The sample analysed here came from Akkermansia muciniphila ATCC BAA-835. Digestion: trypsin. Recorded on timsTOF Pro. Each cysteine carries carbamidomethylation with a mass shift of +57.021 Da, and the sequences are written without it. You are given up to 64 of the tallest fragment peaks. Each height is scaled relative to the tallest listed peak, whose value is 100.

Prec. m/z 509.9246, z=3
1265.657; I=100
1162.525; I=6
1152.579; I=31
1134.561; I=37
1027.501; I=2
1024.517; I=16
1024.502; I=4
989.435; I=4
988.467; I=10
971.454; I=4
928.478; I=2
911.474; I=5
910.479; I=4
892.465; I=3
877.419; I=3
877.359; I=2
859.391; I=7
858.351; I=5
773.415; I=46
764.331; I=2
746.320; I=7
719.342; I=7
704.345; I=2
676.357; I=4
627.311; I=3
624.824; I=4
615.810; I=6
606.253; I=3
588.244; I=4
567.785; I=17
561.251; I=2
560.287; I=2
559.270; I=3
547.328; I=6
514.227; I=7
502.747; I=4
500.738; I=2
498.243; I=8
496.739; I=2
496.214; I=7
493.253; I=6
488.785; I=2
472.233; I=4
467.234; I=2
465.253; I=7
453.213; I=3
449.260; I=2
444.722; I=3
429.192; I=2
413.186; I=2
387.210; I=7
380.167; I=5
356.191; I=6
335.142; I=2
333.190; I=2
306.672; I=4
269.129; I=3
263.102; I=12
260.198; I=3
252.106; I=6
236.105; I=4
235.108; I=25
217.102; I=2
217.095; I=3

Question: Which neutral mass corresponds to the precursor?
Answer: Evaluating 3 × (m/z − 1.00728) gives 1526.752 Da.

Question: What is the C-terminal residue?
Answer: Lysine, K.

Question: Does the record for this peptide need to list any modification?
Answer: The answer is no.

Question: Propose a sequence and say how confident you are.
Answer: DFLQNHPEWTLK
Conf.: 99%

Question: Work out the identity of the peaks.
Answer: 260.198 [y2], 547.328 [y4], 676.357 [y5], 773.415 [y6], 387.210 [y6++], 910.479 [y7], 1024.517 [y8], 1152.579 [y9], 1265.657 [y10], 263.102 [b2], 892.465 [y7-H2O], 1134.561 [y9-H2O], 567.785 [y9-H2O++], 624.824 [y10-NH3++], 235.108 [a2], 356.191 [int. LQN], 380.167 [int. QNH], 493.253 [int. LQNH], 514.227 [int. PEWT], 627.311 [int. PEWTL]

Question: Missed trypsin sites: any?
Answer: There are none.

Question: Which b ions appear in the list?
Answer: b2.

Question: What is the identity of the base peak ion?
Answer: That's y10 at m/z 1265.657, in other words the last 10 residues (LQNHPEWTLK), charge 1+.

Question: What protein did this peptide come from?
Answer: Sun protein (Amuc_0561, B2UP28), residues 378 to 389.